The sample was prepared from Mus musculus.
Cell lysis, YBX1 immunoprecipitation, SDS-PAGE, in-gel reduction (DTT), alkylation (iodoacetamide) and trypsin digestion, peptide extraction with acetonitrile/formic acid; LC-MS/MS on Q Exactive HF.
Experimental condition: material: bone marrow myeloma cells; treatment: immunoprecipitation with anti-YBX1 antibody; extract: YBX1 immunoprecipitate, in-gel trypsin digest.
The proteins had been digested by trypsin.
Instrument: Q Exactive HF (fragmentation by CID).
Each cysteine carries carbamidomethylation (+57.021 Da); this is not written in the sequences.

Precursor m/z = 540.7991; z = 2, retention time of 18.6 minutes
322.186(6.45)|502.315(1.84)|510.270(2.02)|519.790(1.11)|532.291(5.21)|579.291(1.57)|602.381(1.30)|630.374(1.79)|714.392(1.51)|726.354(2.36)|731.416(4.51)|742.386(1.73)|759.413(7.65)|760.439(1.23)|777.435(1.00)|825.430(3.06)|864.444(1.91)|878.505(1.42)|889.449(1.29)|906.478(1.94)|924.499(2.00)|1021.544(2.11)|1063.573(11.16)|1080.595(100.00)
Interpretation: RVVFQEFR [almost certain]
PTMs: none; Molecular formula: C50H77N15O12; Calculated mass: 1079.5876 Da; Precursor error: -3.7 ppm; Share of listed intensity explained: 83%; Cleavages seen: 7 of 7; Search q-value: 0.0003; From protein: Myosin-9 (Myh9, Q8VDD5); Location: 711-718; Observed mass: 1079.584 Da; Termini: one end was not made by the enzyme; Stretches of unproven order: none
Assignments:
  1080.595 p
  759.413 b6
  322.186 y2
  532.291 p-NH3(2+)
  825.430 y6
  726.354 y5
  924.499 y7
  906.478 b7
  502.315 b4
  630.374 b5
  742.386 b6-NH3
  579.291 y4
  602.381 a5
  889.449 b7-NH3